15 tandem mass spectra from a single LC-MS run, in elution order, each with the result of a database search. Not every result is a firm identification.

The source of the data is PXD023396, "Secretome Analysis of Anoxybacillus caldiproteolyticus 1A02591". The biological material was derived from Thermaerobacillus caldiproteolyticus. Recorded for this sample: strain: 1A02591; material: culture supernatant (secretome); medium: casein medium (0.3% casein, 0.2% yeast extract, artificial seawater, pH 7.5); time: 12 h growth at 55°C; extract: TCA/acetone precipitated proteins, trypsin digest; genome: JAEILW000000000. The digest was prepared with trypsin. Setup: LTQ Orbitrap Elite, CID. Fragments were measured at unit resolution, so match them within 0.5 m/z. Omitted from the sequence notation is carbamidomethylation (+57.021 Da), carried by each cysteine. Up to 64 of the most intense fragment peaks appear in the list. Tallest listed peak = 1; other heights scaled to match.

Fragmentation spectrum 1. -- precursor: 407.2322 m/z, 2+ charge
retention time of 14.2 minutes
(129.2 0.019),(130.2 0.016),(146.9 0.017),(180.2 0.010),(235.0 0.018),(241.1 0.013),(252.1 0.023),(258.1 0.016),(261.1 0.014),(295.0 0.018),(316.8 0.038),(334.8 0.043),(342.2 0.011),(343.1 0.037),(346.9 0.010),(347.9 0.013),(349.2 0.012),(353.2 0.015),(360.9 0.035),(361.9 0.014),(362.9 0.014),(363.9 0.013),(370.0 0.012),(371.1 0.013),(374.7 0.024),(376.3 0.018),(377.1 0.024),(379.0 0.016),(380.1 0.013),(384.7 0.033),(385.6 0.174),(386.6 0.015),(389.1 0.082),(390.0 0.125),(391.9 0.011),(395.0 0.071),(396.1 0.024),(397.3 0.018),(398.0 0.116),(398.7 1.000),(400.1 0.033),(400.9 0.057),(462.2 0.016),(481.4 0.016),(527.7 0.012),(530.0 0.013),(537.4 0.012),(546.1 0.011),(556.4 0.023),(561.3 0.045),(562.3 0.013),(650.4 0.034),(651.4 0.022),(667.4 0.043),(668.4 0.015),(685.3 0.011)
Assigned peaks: 556.4 = y5, 650.4 = b6-NH3, 398.7 = precursor-H2O 2+
Assignment: QERPGVK
ID confidence: 55%

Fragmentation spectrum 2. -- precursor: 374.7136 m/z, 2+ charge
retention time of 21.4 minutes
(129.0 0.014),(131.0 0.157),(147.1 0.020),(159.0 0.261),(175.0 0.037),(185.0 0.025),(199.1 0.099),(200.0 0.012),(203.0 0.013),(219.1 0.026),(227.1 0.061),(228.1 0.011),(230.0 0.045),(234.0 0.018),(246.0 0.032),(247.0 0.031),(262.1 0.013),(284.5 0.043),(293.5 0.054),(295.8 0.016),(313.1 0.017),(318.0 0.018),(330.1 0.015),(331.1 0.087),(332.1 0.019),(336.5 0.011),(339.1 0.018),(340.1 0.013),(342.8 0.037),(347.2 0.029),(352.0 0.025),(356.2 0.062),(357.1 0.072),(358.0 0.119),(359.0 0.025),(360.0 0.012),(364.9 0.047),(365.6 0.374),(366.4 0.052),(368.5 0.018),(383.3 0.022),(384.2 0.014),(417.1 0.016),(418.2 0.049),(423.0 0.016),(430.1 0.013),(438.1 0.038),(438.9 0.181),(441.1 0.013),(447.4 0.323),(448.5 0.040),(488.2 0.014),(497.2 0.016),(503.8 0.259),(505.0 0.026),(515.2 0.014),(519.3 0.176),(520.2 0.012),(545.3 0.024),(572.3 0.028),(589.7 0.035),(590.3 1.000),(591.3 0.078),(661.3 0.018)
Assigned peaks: no ion series assigned
Assignment: no confident match

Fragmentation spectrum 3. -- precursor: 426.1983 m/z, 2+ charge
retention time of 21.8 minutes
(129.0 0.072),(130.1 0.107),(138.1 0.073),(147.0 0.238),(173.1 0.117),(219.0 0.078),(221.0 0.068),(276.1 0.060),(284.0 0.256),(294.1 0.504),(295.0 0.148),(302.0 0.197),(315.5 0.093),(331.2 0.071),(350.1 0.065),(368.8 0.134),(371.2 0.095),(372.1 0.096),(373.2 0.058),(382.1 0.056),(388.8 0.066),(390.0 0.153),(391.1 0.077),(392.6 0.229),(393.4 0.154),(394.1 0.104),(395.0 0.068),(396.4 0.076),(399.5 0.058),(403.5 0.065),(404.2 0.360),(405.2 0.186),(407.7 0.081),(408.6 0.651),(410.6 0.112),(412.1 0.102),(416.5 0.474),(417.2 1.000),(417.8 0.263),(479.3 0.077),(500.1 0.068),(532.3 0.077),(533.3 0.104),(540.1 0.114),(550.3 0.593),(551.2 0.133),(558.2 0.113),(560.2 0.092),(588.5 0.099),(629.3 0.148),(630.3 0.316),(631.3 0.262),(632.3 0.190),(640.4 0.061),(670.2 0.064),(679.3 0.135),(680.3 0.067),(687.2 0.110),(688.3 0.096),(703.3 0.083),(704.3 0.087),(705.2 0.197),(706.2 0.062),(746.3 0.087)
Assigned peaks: 147.0 = y1, 294.1 = y2, 550.3 = y4, 679.3 = y5, 368.8 = y6 2+, 173.1 = b2, 302.0 = b3, 558.2 = b5, 705.2 = b6, 130.1 = y1-NH3, 404.2 = y3-H2O, 532.3 = y4-H2O, 533.3 = y4-NH3, 284.0 = b3-H2O, 412.1 = b4-H2O, 540.1 = b5-H2O, 687.2 = b6-H2O, 417.2 = precursor-H2O 2+, 551.2 = y4 13C, 680.3 = y5 13C, 706.2 = b6 13C
Assignment: DGEQQFK
ID confidence: 75%

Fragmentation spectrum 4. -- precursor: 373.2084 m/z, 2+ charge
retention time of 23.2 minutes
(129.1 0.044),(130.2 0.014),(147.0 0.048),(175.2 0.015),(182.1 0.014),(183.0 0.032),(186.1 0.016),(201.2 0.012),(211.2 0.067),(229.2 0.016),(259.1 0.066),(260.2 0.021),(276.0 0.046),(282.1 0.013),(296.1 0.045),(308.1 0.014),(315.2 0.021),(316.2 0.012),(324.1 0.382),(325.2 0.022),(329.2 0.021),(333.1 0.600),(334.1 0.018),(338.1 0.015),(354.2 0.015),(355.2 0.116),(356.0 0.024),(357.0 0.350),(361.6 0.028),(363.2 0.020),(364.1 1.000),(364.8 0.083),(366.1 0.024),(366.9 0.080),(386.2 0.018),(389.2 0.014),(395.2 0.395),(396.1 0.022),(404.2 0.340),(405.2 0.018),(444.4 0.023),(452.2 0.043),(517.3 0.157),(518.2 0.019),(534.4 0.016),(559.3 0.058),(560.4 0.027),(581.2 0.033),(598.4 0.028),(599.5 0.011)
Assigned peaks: 147.0 = y1, 276.0 = y2, 333.1 = y3, 404.2 = y4, 517.3 = y5, 129.1 = y1-H2O, 315.2 = y3-H2O, 598.4 = y6-H2O, 211.2 = b2-H2O, 324.1 = b3-H2O, 395.2 = b4-H2O, 452.2 = b5-H2O, 581.2 = b6-H2O, 364.1 = precursor-H2O 2+, 396.1 = b4-H2O 13C, 405.2 = y4 13C, 518.2 = y5 13C, 599.5 = y6-H2O 13C
Assignment: EVLAGEK
ID confidence: 95%
Intensity explained: 72%; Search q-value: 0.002; Species: Thermaerobacillus caldiproteolyticus

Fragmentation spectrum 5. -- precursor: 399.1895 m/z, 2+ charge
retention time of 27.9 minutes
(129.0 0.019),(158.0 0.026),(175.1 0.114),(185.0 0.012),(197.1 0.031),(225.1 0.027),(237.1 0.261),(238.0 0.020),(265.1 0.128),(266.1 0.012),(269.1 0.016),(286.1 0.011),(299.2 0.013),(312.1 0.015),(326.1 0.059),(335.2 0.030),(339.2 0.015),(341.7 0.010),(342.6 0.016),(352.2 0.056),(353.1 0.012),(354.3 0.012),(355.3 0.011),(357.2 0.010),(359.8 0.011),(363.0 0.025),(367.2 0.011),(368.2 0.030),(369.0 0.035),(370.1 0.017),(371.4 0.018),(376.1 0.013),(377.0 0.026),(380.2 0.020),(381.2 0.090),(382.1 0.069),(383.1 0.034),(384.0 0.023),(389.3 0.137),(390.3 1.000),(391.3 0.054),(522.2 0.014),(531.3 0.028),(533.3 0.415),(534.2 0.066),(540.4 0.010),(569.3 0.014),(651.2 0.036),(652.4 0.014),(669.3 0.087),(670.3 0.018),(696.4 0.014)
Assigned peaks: no ion series assigned
Assignment: unassigned

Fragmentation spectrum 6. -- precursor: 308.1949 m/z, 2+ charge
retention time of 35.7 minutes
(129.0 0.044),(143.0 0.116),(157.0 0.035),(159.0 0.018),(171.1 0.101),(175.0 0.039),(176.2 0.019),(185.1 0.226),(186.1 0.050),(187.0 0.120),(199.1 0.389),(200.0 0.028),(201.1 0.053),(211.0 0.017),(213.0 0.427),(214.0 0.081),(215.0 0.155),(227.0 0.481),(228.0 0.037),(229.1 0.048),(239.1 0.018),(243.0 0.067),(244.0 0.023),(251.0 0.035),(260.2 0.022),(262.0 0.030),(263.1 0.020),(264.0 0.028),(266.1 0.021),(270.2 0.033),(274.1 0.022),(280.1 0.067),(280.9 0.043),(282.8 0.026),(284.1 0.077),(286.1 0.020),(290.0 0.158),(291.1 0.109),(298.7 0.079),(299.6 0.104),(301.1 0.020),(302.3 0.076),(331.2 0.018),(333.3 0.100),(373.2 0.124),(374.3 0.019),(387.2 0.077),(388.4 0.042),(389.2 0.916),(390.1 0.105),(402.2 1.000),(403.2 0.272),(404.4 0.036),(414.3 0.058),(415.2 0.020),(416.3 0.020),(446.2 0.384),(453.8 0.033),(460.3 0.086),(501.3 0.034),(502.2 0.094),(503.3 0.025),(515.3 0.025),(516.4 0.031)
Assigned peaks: no ion series assigned
Assignment: unidentified

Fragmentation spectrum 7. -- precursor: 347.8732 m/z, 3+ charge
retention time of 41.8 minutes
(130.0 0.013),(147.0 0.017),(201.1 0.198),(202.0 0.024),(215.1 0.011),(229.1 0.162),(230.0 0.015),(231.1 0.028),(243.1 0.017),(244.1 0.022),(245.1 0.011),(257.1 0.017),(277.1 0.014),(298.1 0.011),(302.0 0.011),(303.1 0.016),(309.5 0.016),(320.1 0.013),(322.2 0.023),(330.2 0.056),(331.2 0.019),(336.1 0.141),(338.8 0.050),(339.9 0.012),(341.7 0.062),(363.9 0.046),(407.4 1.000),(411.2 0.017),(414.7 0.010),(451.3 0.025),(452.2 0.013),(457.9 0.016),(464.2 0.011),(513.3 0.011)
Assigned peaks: 363.9 = y6 2+, 407.4 = y7 2+, 229.1 = b2, 201.1 = a2
Assignment: DLSNVPLRK
ID confidence: 90%
Intensity explained: 66%; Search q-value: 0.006; Species: Thermaerobacillus caldiproteolyticus

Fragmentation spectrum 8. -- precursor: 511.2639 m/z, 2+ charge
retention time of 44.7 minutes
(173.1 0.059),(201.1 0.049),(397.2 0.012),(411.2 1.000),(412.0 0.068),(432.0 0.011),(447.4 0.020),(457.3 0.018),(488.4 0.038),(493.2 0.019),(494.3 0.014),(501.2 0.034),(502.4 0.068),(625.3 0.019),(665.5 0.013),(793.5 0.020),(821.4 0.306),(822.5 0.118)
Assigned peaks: 821.4 = y7, 411.2 = y7 2+, 201.1 = b2, 397.2 = b4, 173.1 = a2, 502.4 = precursor-H2O 2+, 822.5 = y7 13C
Assignment: SLPVYEEGK
ID confidence: 65%

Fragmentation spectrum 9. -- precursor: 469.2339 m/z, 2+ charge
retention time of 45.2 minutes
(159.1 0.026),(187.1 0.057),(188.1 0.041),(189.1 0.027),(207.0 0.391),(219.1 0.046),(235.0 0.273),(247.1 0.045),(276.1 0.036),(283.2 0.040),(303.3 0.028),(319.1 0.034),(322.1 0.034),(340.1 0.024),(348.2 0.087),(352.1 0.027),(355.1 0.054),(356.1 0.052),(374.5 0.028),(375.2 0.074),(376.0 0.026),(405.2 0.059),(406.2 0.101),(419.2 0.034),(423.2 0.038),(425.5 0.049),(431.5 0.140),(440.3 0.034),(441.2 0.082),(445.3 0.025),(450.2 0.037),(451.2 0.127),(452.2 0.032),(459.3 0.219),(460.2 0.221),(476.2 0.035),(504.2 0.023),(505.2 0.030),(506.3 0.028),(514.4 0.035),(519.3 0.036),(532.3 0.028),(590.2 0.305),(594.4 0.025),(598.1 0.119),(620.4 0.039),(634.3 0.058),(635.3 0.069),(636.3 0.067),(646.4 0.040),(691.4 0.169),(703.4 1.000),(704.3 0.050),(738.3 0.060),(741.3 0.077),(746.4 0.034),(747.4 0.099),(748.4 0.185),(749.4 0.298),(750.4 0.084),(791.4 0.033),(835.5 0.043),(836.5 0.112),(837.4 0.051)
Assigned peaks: 276.1 = y2, 405.2 = y3, 476.2 = y4, 590.2 = y5, 703.4 = y6, 235.0 = b2, 348.2 = b3, 791.4 = b7, 207.0 = a2, 505.2 = a5, 460.2 = precursor-H2O 2+, 704.3 = y6 13C
Assignment: SFLNAEEK
ID confidence: 95%
Intensity explained: 43%; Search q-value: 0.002; Species: Thermaerobacillus caldiproteolyticus

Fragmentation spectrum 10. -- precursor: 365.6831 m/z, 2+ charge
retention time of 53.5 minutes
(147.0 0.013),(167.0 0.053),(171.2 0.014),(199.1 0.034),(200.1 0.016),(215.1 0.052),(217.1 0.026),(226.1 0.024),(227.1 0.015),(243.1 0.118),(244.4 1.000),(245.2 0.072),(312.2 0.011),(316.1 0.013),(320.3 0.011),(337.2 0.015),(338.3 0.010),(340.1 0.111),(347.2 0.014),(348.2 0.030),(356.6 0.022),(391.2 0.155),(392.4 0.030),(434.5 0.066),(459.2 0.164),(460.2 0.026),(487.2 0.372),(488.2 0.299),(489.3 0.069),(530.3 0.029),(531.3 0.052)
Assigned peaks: no ion series assigned
Assignment: none found

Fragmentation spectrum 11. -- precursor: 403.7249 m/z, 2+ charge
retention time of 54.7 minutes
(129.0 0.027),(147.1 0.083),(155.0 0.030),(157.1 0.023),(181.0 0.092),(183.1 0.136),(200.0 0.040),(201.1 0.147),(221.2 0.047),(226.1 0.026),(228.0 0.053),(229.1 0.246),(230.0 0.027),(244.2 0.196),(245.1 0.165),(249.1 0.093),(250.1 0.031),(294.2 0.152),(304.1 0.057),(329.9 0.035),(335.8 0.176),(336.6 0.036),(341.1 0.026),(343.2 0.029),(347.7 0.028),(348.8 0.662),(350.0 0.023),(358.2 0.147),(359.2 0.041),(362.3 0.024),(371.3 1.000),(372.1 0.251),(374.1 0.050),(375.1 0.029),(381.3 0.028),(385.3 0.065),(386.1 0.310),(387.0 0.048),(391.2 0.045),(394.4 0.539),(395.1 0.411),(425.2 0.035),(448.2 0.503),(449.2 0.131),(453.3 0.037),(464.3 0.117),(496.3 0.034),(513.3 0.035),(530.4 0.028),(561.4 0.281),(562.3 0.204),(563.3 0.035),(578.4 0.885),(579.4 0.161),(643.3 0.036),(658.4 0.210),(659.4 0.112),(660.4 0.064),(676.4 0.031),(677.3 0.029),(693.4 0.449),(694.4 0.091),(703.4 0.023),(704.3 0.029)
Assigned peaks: 147.1 = y1, 294.2 = y2, 464.3 = y4, 578.4 = y5, 693.4 = y6, 229.1 = b2, 343.2 = b3, 513.3 = b5, 660.4 = b6, 561.4 = y5-NH3, 676.4 = y6-NH3, 496.3 = b5-NH3, 643.3 = b6-NH3, 201.1 = a2, 394.4 = precursor-H2O 2+, 579.4 = y5 13C, 694.4 = y6 13C
Assignment: LDNGIFK
ID confidence: 80%

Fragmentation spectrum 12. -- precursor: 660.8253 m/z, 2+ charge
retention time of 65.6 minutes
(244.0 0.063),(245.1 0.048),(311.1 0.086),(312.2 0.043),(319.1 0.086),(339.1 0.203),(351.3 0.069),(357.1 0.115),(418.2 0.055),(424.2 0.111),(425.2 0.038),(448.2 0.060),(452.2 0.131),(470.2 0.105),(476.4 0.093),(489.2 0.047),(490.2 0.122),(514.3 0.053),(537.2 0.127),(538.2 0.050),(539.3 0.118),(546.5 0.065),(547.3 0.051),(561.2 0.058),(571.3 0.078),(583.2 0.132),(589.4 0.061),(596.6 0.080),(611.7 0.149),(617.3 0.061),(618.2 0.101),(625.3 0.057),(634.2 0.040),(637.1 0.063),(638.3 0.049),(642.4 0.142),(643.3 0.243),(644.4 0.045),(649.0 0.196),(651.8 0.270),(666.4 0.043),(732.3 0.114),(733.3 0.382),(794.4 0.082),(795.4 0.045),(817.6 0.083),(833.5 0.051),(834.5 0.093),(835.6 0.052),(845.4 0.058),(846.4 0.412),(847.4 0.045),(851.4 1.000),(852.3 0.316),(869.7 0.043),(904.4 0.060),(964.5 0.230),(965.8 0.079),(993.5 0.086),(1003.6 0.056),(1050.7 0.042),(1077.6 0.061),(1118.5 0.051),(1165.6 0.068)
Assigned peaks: 351.3 = y3, 537.2 = y5, 666.4 = y6, 794.4 = y7, 851.4 = y8, 964.5 = y9, 1077.6 = y10, 539.3 = y10 2+, 244.0 = b2, 357.1 = b3, 470.2 = b4, 339.1 = b3-H2O, 452.2 = b4-H2O, 651.8 = precursor-H2O 2+, 538.2 = y5 13C, 795.4 = y7 13C, 852.3 = y8 13C
Assignment: ENLLGQEGEGFK
ID confidence: 99%
Intensity explained: 41%; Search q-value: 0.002; Species: Thermaerobacillus caldiproteolyticus

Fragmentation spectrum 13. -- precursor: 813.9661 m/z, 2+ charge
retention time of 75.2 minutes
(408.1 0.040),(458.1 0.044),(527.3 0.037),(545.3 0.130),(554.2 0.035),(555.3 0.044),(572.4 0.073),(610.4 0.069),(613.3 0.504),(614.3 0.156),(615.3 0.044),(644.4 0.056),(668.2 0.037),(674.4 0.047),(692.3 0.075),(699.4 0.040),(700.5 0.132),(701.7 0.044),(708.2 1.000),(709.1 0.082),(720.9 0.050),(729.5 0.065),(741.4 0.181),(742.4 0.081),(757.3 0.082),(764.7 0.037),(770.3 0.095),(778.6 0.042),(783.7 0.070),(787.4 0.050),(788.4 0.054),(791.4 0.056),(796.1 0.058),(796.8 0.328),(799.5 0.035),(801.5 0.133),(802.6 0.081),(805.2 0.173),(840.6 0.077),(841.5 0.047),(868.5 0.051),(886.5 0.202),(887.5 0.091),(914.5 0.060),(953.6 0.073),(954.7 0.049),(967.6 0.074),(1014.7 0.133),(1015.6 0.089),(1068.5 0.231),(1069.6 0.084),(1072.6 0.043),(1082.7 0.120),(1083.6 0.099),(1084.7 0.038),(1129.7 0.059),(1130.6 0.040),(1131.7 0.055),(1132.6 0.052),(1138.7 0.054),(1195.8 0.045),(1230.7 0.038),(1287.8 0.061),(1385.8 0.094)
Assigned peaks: 613.3 = y5, 741.4 = y6, 840.6 = y7, 953.6 = y8, 1082.7 = y9, 1195.8 = y10, 545.3 = b5, 674.4 = b6, 787.4 = b7, 886.5 = b8, 1014.7 = b9, 527.3 = b5-H2O, 868.5 = b8-H2O, 805.2 = precursor-H2O 2+, 614.3 = y5 13C, 742.4 = y6 13C, 841.5 = y7 13C, 887.5 = b8 13C, 954.7 = y8 13C, 1015.6 = b9 13C, 1083.6 = y9 13C
Assignment: DTSKLELVKPPFPR
ID confidence: 90%
Intensity explained: 38%; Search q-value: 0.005; Species: Thermaerobacillus caldiproteolyticus

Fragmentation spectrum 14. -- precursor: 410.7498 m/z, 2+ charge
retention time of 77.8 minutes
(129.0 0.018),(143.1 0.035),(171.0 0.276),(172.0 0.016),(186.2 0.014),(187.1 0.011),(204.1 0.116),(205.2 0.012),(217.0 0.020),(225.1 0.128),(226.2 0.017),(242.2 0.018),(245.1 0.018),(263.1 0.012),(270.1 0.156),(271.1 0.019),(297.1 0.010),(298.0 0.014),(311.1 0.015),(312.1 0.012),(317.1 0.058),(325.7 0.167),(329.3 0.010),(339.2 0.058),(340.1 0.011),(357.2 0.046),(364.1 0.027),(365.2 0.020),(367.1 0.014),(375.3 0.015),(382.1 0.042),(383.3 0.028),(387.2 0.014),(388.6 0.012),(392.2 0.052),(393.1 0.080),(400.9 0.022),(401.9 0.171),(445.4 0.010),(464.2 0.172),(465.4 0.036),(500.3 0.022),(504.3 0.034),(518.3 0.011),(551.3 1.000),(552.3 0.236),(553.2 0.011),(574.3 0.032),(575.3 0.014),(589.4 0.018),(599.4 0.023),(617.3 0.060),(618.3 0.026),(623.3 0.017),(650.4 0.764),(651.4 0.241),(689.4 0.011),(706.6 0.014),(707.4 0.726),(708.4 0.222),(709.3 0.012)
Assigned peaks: no ion series assigned
Assignment: unknown

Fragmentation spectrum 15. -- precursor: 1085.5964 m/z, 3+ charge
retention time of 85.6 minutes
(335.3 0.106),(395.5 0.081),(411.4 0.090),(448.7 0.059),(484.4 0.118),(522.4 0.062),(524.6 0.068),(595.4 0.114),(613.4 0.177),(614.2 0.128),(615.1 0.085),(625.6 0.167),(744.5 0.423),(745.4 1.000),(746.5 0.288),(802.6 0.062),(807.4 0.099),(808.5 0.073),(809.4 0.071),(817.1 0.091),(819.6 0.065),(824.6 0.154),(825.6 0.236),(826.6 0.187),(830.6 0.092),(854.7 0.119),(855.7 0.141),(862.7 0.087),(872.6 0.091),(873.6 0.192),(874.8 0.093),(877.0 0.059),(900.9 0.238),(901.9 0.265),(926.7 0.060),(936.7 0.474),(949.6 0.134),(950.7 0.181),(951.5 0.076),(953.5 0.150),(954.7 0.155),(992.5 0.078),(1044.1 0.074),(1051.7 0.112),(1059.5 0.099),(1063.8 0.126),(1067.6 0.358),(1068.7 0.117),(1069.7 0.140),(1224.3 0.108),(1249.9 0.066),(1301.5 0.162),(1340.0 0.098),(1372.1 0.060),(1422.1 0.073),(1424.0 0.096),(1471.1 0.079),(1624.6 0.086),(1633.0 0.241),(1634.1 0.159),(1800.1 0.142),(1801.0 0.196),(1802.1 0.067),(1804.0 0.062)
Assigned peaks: no ion series assigned
Assignment: no reliable match